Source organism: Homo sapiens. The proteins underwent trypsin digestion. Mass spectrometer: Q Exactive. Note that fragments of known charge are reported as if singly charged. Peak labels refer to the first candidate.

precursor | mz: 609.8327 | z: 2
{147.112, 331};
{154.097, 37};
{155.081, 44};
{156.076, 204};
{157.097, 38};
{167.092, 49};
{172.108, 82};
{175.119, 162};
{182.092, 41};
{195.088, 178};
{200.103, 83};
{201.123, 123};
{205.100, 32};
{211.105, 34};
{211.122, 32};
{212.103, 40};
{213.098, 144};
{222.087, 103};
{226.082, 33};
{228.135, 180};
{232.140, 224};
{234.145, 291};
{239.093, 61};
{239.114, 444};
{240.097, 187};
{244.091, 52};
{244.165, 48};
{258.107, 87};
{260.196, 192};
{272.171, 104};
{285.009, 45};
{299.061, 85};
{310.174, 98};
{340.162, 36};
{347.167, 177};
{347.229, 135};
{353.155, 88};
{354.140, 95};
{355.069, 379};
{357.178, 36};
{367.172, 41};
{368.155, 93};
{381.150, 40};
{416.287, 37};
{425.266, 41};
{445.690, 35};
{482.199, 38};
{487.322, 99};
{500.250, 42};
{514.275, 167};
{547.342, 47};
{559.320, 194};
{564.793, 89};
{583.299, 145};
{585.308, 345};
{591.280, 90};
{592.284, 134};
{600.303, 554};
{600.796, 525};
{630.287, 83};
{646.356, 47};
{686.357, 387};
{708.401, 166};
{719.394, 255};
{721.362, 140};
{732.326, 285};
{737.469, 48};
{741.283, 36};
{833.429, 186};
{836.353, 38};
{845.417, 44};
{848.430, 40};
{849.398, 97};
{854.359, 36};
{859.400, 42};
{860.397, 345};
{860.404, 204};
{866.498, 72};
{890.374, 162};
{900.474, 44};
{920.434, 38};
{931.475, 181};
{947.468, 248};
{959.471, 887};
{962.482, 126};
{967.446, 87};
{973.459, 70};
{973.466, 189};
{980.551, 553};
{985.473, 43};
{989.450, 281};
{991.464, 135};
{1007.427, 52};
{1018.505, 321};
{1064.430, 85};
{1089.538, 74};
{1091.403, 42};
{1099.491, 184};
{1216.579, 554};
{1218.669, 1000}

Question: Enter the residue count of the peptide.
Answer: Its length is 11 residues.

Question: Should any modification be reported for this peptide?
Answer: No, none.

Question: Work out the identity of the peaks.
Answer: {"y1": 147.112, "y2": 260.196, "y4": 416.287, "y5": 487.322, "y5^2": 244.165, "y7": 737.469, "y8": 866.498, "y9": 980.551, "b2": 239.114, "b3": 353.155, "b4": 482.199, "b8": 860.404, "b9": 959.471, "a2": 211.122, "a9": 931.475, "int AGV": 228.135, "int HNE": 381.150}

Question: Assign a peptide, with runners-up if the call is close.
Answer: THNEHLAGVLK (confidence 0.99)

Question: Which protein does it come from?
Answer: Transcription initiation factor IIE subunit beta (GTF2E2, P29084), residues 272 to 282.

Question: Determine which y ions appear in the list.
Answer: y1, y2, y4, y5, y7, y8 and y9.